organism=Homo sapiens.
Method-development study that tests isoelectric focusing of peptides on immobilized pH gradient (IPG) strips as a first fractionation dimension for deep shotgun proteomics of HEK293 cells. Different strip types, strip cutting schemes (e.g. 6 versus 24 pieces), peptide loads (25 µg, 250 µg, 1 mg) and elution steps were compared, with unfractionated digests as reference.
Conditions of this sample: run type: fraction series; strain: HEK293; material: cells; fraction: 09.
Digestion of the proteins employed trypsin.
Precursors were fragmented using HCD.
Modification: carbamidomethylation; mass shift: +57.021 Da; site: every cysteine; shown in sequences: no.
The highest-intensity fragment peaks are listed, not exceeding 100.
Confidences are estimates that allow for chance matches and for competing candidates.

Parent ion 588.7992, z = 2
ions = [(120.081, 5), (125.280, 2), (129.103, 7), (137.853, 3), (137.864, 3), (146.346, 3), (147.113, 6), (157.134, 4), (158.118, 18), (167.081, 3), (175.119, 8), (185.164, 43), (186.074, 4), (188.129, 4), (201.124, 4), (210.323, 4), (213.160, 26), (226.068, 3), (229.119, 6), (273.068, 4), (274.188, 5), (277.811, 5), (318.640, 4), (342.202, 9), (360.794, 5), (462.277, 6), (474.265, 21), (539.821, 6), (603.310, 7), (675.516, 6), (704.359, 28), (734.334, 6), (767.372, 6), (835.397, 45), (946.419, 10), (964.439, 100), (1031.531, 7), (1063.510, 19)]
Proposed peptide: IVQ[Deamidated]MTEAEVR (prob. 99%)
Mods: deamidation on Q3 | Elemental formula: C49H85N13O18S | Explained intensity: 70% | Backbone bonds with an ion: 8 of 9 | Protein match: Serine/threonine-protein phosphatase PP1-beta catalytic subunit (PPP1CB, P62140) | Position in protein: 26-35 | Precursor neutral mass: 1175.584 Da | Residues whose order the peaks leave open: A7-E8
Annotation:
ion	m/z
y1+	175.119
a2+	185.164
internal-VQ[Deamidated]-CO	201.124
b2+	213.160
internal-VQ[Deamidated]	229.119
y2+	274.188
b3+	342.202
y4+	474.265
y5+	603.310
y6+	704.359
y7+	835.397
y8+	964.439
y9+	1063.510